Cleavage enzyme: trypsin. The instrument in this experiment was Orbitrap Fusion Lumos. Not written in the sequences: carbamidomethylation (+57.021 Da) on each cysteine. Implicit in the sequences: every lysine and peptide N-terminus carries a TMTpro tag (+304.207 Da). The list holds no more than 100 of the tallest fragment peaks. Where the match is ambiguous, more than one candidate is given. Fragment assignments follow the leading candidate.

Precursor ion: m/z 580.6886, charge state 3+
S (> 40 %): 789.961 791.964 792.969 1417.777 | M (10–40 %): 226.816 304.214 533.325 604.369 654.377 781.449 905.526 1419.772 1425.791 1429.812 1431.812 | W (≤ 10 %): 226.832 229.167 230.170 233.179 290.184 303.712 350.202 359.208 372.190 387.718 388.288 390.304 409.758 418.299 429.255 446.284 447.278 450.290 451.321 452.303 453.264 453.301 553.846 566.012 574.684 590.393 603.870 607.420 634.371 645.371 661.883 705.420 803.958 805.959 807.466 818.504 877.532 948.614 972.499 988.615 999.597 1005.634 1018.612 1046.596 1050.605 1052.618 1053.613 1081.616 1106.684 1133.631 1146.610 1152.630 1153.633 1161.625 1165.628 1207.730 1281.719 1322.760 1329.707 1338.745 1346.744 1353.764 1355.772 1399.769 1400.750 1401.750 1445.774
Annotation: 451.321 y1 +K, 607.420 y2 +R, 304.214 y2^2+, 948.614 y5 +LID, 1005.634 y6 +G, 1106.684 y7 +T, 553.846 y7^2+, 1207.730 y8 +T, 604.369 y8^2+, 1322.760 y9 +D, 661.883 y9^2+, 418.299 b1 +L, 533.325 b2 +D, 634.371 b3 +T, 905.526 b6 +TGL, 1018.612 b7 +I, 1133.631 b8 +D, 645.371 b9^2+ +R, 590.393 y2-NH3, 705.420 y3-NH3, 818.504 y4-NH3, 409.758 y4-NH3^2+, 988.615 y6-NH3, 390.304 a1, 877.532 a6, 574.684 precursor-H2O^3+
Candidate sequences:
1. LDTTGLIDRK, probability 99%
PTMs: only the fixed ones
Formula: C64[13C]14H136N16[15N]4O23
Monoisotopic mass: 1739.0438 Da
Matched intensity: 24%
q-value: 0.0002
Order not shown by the fragments: none